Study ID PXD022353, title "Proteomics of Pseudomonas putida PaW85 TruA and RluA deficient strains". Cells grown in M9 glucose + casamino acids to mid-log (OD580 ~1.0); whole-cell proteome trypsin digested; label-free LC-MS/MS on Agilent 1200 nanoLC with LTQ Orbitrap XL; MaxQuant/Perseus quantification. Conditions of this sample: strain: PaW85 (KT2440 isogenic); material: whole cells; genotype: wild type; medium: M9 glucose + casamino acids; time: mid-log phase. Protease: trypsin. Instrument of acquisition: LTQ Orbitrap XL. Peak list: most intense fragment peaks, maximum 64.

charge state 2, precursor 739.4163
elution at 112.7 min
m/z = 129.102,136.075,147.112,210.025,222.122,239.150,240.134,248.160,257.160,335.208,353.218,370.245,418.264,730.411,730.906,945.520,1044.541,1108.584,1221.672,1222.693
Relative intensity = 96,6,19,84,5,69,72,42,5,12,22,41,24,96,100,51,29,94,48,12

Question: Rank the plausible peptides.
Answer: QKIYGEELVAVTK (0.99)

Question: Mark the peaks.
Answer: 129.102 -> y1-H2O, 136.075 -> imm. Y, 147.112 -> y1, 239.150 -> b2-H2O, 240.134 -> b2-NH3, 248.160 -> y2, 257.160 -> b2, 353.218 -> b3-NH3, 370.245 -> b3, 418.264 -> y4, 730.411 -> parent-H2O^2+, 730.906 -> parent-NH3^2+, 945.520 -> y9, 1108.584 -> y10, 1221.672 -> y11

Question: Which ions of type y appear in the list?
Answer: y1, y2, y4, y9, y10 and y11.